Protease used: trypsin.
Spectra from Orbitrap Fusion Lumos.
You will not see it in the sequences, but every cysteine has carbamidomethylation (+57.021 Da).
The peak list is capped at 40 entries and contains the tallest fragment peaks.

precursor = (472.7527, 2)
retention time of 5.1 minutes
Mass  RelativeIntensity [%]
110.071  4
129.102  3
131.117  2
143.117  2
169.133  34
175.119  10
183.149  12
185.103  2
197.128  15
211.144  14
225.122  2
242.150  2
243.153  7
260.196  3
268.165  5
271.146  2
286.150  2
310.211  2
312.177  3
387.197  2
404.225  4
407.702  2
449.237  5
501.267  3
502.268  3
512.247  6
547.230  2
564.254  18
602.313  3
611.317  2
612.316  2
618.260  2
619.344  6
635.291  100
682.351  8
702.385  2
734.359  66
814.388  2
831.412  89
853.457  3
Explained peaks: {"169.13": "int PV-CO", "175.12": "y1", "183.15": "a2", "197.13": "int PV", "211.14": "b2", "268.17": "int PVA", "286.15": "y2-NH3", "310.21": "b3", "387.20": "y3-NH3", "404.23": "y3", "547.23": "y4-NH3", "564.25": "y4", "618.26": "y5-NH3", "635.29": "y5", "734.36": "y6", "814.39": "y7-NH3", "831.41": "y7"}
Best match: LPVACTQR - 99%
Mods: only the fixed ones; Molecular formula: C39H69N13O12S; Monoisotopic mass: 943.4909 Da; Explained intensity: 84%; Bonds covered: 6 of 7; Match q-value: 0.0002; Measured neutral mass: 943.491 Da
Apparently also in the isolation window: RPEEVALGLHHR [z=3] - y2 312.18, y3 449.24, b4 512.25, b5 611.32, y5 619.34, b6 682.35